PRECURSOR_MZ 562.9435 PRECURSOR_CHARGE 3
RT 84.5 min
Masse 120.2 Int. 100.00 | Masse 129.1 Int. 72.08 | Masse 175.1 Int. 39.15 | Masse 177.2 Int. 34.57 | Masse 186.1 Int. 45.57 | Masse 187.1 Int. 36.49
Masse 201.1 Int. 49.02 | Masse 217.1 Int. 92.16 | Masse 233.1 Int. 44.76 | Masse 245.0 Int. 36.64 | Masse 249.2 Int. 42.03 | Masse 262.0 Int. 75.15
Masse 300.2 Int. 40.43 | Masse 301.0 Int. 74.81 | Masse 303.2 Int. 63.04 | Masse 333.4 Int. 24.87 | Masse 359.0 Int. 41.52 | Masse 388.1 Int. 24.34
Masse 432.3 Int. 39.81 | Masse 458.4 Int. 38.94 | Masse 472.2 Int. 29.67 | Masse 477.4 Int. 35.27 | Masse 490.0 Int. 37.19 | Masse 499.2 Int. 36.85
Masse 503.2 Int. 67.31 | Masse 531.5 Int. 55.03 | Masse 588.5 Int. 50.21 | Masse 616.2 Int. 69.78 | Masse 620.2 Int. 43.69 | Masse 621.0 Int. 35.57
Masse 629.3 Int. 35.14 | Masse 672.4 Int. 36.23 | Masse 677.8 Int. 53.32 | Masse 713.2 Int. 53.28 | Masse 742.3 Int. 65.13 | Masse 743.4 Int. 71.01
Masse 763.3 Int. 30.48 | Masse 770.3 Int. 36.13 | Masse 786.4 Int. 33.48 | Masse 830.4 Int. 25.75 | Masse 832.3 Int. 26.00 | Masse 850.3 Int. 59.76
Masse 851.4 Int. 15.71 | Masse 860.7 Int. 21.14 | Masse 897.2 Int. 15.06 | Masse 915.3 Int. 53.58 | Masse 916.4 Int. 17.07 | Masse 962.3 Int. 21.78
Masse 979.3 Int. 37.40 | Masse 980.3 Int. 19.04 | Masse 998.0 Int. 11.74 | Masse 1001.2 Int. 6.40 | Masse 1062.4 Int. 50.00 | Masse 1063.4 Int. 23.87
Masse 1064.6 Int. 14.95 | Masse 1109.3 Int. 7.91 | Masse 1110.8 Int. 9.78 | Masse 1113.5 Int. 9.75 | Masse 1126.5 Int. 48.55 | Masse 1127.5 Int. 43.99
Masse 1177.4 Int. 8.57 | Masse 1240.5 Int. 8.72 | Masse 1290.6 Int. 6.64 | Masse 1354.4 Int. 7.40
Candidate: FNADIFESM(+15.99)LAEKR (confidence 99%)
Elemental formula: C74H115N19O24S; Calculated monoisotopic mass: 1685.8083 Da; Precursor error: +0.2 ppm; Explained intensity: 36%; Backbone bonds with an ion: 13 of 13; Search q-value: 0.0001; Source protein: 60S ribosomal protein L10 (XELAEV_18038083mg, A0A974H6K2); Taxon: Xenopus laevis; Measured neutral mass: 1685.809 Da; Residues the ladder does not order: none
Peak labels: 175.1 y1 | 245.0 b2-NH3 | 262.0 b2 | 303.2 y2 | 432.3 y3 | 490.0 y8++ | 503.2 y4 | 616.2 y5 | 620.2 y10++ | 677.8 y11++ | 713.2 y12++ | 763.3 y6 | 770.3 y13++ | 832.3 y7-H2O | 850.3 y7 | 851.4 y7 13C | 962.3 y8-NH3 | 979.3 y8 | 980.3 y8 13C | 1109.3 y9-NH3 | 1126.5 y9 | 1354.4 y11

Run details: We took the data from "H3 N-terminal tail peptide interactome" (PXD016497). Organism: Xenopus laevis. The sample: material: egg extract; extract: biotinylated H3.3 N-terminal tail peptide pull-down, streptavidin beads. The enzyme used for digestion was trypsin. Instrument used: Orbitrap Fusion. Fragmentation used: HCD. Fragment masses are of low resolution, good to about 0.5 m/z.